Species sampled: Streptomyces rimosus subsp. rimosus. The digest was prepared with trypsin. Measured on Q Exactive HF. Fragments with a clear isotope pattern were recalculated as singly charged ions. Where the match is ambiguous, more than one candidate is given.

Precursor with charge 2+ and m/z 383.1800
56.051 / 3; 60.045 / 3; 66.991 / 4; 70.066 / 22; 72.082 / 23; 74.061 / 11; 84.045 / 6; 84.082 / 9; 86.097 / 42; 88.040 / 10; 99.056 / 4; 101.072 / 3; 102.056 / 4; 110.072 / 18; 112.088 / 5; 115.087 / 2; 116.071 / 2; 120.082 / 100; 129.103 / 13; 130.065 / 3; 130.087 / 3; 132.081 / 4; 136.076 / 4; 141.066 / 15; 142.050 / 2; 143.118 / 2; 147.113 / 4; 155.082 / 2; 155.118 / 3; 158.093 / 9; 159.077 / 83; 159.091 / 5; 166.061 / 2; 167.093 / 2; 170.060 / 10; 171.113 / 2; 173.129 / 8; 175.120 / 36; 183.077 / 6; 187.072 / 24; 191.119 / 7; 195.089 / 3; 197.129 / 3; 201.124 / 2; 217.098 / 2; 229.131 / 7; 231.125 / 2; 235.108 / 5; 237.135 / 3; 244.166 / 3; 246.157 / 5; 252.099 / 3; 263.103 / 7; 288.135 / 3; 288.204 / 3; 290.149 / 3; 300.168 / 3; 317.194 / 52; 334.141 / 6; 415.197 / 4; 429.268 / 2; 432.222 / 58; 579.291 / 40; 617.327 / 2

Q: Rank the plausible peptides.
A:
1) DAFDAAR | probable, 95%

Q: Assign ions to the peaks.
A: 88.040 is a1 | 112.088 is imm R-NH3 | 120.082 is imm F | 158.093 is y1-NH3 | 159.077 is a2 | 175.120 is y1 | 187.072 is b2 | 229.131 is y2-NH3 | 235.108 is internal FD-CO | 246.157 is y2 | 263.103 is internal FD | 290.149 is y5++ | 300.168 is y3-NH3 | 317.194 is y3 | 334.141 is b3 | 415.197 is y4-NH3 | 432.222 is y4 | 579.291 is y5